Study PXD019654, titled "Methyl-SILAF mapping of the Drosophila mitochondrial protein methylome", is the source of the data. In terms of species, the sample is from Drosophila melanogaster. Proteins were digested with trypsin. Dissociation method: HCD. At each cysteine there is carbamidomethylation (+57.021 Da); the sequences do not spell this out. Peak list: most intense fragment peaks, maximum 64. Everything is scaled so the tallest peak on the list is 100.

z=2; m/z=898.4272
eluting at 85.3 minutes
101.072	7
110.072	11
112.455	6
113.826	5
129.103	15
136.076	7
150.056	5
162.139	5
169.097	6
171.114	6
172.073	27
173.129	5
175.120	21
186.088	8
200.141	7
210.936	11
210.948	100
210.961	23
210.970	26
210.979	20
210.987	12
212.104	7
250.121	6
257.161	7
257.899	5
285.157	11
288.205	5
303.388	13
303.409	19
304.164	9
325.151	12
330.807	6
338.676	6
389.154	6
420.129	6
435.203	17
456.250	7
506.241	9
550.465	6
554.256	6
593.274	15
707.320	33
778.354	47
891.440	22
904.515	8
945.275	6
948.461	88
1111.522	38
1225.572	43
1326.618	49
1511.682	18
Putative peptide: GNIGQTNYGLANSAMER (99%)
Elemental formula: C73H118N24O27S
Calculated monoisotopic mass: 1794.8319 Da
Cleavages seen: 14 of 16
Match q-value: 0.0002
From protein: Fatty acid synthase (FASN1, B7Z001)
Residues: 2056-2072
Measured neutral mass: 1794.840 Da
Peaks accounted for: {"101.072": "imm. Q", "136.076": "imm. Y", "171.114": "internal-IG", "172.073": "b2", "175.120": "y1", "186.088": "internal-GQ", "257.161": "a3", "285.157": "b3", "304.164": "y2", "325.151": "b4-NH3", "435.203": "y3", "506.241": "y4", "554.256": "b6-NH3", "593.274": "y5", "707.320": "y6", "778.354": "y7", "891.440": "y8", "948.461": "y9", "1111.522": "y10", "1225.572": "y11", "1326.618": "y12"}